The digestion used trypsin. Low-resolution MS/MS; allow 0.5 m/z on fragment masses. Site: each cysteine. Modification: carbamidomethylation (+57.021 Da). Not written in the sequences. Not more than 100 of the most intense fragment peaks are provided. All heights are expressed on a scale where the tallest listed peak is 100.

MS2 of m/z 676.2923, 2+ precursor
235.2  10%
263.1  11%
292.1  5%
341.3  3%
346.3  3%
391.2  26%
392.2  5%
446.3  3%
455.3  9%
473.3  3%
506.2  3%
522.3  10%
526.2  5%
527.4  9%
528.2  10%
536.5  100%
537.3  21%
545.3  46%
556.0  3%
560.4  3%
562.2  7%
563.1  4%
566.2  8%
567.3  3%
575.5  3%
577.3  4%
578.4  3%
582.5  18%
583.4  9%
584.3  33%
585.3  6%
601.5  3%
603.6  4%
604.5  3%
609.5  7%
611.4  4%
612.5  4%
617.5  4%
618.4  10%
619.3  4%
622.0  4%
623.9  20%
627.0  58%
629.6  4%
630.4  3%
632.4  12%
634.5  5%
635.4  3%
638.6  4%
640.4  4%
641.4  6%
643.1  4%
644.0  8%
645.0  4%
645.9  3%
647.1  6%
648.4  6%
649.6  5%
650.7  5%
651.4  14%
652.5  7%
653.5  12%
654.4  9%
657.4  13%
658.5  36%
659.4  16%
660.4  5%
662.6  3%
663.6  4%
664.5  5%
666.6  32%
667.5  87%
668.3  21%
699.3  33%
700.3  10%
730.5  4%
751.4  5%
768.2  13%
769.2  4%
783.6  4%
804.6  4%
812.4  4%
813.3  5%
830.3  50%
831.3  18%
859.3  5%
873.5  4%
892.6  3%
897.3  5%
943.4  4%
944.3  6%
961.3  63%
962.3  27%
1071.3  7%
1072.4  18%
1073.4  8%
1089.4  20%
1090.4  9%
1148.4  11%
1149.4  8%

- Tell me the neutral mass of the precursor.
  1350.570 Da, the result of (m/z minus 1.00728) times 2.

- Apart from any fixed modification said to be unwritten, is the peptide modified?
  None.

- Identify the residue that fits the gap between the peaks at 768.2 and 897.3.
  Taking the difference yields 129.1, in agreement with glutamate (E), residue mass 129.0.

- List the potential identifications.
  1. VYQMMDENHGK: 99%

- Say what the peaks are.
  m/z 667.5: p-H2O++
m/z 961.3: y8
m/z 627.0: y10++
m/z 830.3: y7
m/z 545.3: y9++
m/z 584.3: y5
m/z 699.3: y6
m/z 962.3: y8 isotope
m/z 391.2: b3
m/z 1089.4: y9
m/z 831.3: y7 isotope
m/z 1072.4: y9-NH3
m/z 768.2: b6
m/z 1148.4: b9
m/z 263.1: b2
m/z 235.2: a2
m/z 700.3: y6 isotope
m/z 522.3: b4
m/z 1090.4: y9 isotope
m/z 455.3: y4
m/z 566.2: y5-H2O
m/z 1073.4: y9-NH3 isotope
m/z 1149.4: b9 isotope
m/z 1071.3: y9-H2O
m/z 585.3: y5 isotope
m/z 944.3: y8-NH3
m/z 392.2: b3 isotope
m/z 813.3: y7-NH3
m/z 897.3: b7
m/z 769.2: b6 isotope
m/z 943.4: y8-H2O
m/z 812.4: y7-H2O
m/z 341.3: y3

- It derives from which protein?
  Cytochrome c oxidase subunit 6A1, mitochondrial (CGI_10008574, K1QFF1), residues 62 to 72; the same sequence is also encoded elsewhere (other genes: 1).

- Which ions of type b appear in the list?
  b2, b3, b4, b6, b7 and b9.

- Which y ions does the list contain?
  y3, y4, y5, y6, y7, y8, y9 and y10.